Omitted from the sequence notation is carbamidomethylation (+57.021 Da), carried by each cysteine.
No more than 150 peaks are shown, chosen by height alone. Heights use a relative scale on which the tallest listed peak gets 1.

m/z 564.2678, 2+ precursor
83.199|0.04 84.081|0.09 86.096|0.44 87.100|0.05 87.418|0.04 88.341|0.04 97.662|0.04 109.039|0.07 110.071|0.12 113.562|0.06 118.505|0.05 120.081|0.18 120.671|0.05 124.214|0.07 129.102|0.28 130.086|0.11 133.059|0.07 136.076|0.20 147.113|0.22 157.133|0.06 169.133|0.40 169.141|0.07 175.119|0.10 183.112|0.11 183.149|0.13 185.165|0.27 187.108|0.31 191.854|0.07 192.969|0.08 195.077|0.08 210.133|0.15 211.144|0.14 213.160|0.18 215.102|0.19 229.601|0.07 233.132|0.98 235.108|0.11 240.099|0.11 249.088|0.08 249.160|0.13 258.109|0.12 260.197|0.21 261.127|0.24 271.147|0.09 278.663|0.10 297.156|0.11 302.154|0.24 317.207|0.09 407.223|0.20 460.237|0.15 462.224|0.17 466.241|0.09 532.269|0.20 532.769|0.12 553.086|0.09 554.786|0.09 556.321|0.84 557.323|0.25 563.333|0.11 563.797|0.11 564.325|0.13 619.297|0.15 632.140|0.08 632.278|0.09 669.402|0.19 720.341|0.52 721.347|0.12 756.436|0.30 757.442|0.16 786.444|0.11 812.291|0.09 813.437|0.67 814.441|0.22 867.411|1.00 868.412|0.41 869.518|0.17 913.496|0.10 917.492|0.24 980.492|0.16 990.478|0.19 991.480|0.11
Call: M[Oxidation]IFTDDELK
How sure: 0.99
Formula: C49H78N10O18S
Mass error: -0.5 ppm
Matched intensity: 37%
Backbone bonds with an ion: 6 of 8
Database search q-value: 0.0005
Precursor neutral mass: 1126.521 Da
Stretches of unproven order: D5-E7
Assignments:
147.11 → y1 +K
260.20 → y2 +L
619.30 → y5 +DDE
720.34 → y6 +T
867.41 → y7 +F
980.49 → y8 +I
261.13 → b2 +M[Oxidation]I
129.10 → y1-H2O
130.09 → y1-NH3
233.13 → a2
532.27 → p-CH4SO^2+
84.08 → imm K-NH3
86.10 → imm L/I
120.08 → imm F
87.10 → imm L/I isotope
532.77 → p-CH4SO^2+ isotope
721.35 → y6 isotope
868.41 → y7 isotope

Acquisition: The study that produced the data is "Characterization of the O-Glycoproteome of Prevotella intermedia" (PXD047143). Sample: Prevotella intermedia ATCC 25611 = DSM 20706. Sample details: strain: ATCC 25611. Peptides were generated by digestion with trypsin. MS/MS acquired on Orbitrap Fusion Lumos.